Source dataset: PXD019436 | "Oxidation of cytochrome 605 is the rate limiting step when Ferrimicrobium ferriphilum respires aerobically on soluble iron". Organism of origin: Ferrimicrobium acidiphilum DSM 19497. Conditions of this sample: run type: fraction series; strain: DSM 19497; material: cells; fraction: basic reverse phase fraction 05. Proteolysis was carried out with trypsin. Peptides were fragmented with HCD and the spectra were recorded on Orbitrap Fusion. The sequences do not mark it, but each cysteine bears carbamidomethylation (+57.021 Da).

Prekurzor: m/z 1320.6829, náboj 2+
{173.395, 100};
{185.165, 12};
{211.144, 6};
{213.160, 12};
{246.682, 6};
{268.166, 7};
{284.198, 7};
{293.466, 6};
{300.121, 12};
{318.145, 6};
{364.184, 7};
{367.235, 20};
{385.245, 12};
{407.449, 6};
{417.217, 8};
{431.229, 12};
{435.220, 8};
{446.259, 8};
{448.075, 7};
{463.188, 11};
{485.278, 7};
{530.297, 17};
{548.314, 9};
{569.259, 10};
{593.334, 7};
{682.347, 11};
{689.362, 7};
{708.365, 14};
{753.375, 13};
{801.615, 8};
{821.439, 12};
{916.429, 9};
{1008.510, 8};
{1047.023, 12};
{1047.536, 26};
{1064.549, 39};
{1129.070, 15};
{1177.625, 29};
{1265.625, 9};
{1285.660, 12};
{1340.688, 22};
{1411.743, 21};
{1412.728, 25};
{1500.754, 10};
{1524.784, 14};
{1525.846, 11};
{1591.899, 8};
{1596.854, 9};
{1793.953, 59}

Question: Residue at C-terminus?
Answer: K, lysine.

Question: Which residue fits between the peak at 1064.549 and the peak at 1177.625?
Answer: Gap: 113.076 | Match: leucine or isoleucine (L/I) | Residue mass: 113.084

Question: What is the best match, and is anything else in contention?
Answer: VLATYPSDPTALAYLGWIDFN(+0.98)LAK
Assignment confidence: 90%

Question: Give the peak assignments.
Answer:
| m/z | ion |
|---|---|
| 446.26 | y4 |
| 593.33 | y5 |
| 708.37 | y6 |
| 821.44 | y7 |
| 1064.55 | y9 |
| 1177.63 | y10 |
| 1340.69 | y11 |
| 1411.74 | y12 |
| 1524.78 | y13 |
| 1793.95 | y16 |
| 1047.02 | y19²⁺ |
| 213.16 | b2 |
| 284.20 | b3 |
| 385.25 | b4 |
| 548.31 | b5 |
| 367.24 | b4-H2O |
| 530.30 | b5-H2O |
| 185.17 | a2 |
| 300.12 | int PSD |
| 569.26 | int PSDPTA |

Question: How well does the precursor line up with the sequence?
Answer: Compared with the calculated m/z (1320.6834), the error amounts to -0.4 ppm.

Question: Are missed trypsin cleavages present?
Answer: No.